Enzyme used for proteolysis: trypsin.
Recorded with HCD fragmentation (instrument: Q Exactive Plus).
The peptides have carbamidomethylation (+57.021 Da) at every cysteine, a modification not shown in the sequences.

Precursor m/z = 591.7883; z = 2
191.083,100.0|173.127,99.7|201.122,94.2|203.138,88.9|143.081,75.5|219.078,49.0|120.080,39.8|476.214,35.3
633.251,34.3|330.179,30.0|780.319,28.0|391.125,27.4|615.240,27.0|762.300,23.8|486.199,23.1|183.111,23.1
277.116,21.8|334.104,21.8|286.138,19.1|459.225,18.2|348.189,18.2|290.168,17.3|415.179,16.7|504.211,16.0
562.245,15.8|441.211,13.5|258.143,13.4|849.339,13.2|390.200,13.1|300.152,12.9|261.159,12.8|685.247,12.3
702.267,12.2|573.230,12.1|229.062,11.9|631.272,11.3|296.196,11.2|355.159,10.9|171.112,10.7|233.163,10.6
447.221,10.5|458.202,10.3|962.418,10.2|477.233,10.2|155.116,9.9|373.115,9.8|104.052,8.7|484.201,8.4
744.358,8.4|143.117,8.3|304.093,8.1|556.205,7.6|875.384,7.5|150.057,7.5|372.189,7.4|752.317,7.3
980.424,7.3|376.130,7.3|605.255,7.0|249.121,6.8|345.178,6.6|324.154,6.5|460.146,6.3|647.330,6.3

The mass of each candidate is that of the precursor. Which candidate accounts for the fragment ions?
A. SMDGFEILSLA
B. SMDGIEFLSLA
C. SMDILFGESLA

Select B (SMDGIEFLSLA). Matched b and y ions per candidate: 7 for A, 9 for B and 5 for C.

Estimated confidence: 0.99
Explained peaks:
  104.05 M immonium
  120.08 F immonium
  143.12 internal GI-CO
  171.11 internal GI
  173.13 internal LS-CO
  183.11 internal LS-H2O
  191.08 a2
  201.12 internal LS
  203.14 y2
  219.08 b2
  233.16 internal FL-CO
  249.12 internal EF-CO
  261.16 internal FL
  277.12 internal EF
  286.14 internal DGI
  290.17 y3
  300.15 internal GIE
  304.09 internal MDG
  330.18 internal FLS-H2O
  334.10 b3
  348.19 internal FLS
  372.19 internal IEF-H2O
  373.12 b4-H2O
  390.20 internal IEF
  391.13 b4
  415.18 internal DGIE
  447.22 internal GIEF
  476.21 a5
  477.23 internal EFLS
  486.20 b5-H2O
  504.21 b5
  605.26 a6
  615.24 b6-H2O
  633.25 b6
  762.30 b7-H2O
  780.32 b7
  875.38 b8-H2O
  962.42 b9-H2O
  980.42 b9